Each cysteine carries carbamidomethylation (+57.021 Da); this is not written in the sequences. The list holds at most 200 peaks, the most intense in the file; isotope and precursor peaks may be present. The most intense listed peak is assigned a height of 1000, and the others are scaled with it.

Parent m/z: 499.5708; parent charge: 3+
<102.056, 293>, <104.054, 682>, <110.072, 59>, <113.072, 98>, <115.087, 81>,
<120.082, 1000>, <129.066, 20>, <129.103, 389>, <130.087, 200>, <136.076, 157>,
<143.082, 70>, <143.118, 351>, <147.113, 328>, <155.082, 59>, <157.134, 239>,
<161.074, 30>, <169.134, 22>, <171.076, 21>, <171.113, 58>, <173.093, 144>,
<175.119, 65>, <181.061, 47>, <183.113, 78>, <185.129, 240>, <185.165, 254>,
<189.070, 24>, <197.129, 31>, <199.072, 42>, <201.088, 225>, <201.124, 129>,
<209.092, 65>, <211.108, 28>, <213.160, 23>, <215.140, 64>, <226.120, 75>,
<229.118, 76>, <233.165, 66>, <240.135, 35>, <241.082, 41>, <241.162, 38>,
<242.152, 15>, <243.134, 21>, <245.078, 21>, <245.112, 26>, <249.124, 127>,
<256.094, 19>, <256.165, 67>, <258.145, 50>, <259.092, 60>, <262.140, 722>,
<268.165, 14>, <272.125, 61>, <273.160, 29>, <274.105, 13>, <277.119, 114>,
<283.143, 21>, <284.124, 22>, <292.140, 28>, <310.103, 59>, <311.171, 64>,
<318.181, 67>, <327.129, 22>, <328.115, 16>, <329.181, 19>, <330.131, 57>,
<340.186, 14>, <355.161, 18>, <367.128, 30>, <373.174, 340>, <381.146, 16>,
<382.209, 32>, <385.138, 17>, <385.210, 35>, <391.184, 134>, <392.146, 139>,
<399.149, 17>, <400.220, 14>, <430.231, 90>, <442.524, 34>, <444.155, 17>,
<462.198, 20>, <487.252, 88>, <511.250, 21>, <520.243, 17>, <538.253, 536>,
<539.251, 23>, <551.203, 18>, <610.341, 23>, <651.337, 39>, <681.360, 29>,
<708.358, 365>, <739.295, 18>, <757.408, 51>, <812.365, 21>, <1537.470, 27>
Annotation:
| m/z | ion |
|---|---|
| 147.113 | y1 |
| 262.140 | y2 |
| 391.184 | y3 |
| 538.253 | y4 |
| 651.337 | y5 |
| 708.358 | y6 |
| 185.129 | b2 |
| 256.165 | b3 |
| 385.210 | b4 |
| 129.103 | y1-H2O |
| 130.087 | y1-NH3 |
| 245.112 | y2-NH3 |
| 373.174 | y3-H2O |
| 520.243 | y4-H2O |
| 157.134 | a2 |
| 115.087 | int AA-CO |
| 143.082 | int AA |
| 143.118 | int GI-CO |
| 161.074 | int GM-CO |
| 171.113 | int GI |
| 173.093 | int AE-CO |
| 189.070 | int GM |
| 201.088 | int AE |
| 241.082 | int EE-H2O |
| 245.078 | int ED |
| 249.124 | int FE-CO |
| 256.094 | int ESG-H2O |
| 259.092 | int EE |
| 272.125 | int AAE |
| 274.105 | int ESG |
| 277.119 | int FE |
| 318.181 | int GIF |
| 330.131 | int AEE |
| 392.146 | int FED |
| 102.056 | Imm-E |
| 104.054 | Imm-M |
| 120.082 | Imm-F |
| 539.251 | y4 isotope |
Best candidate: LAAEESGMGIFEDK 0.99
Molecular formula: C64H101N15O24S
Calculated monoisotopic mass: 1495.6865 Da
Precursor error: +2.7 ppm
Explained intensity: 74%
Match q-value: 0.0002
Protein match: Aldehyde-alcohol dehydrogenase (adhE, A0A0B7H3C5)
Position in protein: 52-65
Neutral mass: 1495.691 Da
Stretches of unproven order: L1-A2, E5-M8

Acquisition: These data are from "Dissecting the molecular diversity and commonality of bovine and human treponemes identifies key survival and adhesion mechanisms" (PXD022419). Recorded for this sample: material: cell pellet. Protein cleavage by trypsin. Note that the instrument was Q Exactive.